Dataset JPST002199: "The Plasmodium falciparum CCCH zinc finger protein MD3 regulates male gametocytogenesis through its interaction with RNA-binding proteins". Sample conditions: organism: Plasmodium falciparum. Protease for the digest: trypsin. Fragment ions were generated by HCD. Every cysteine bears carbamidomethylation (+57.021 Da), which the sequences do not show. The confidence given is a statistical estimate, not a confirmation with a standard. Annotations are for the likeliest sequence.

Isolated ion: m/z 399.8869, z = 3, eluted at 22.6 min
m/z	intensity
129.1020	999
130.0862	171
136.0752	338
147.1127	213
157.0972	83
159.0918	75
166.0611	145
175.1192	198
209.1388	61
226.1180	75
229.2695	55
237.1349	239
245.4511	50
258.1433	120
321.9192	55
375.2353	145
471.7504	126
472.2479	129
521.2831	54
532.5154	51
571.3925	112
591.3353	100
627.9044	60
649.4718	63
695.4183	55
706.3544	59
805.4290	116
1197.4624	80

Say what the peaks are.
- y1, 147.1127
- y5, 591.3353
- y7, 805.4290
- y8(2+), 471.7504
- y9(2+), 521.2831
- b2, 157.0972
- y1-17, 130.0862
- y2-18, 258.1433
- y4-17(2+), 237.1349
- a2, 129.1020
- y8(2+)+i, 472.2479

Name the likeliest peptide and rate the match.
- GVVHVDTTLEK (99%)

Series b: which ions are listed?
b2.

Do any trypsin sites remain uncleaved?
Missed sites: 0.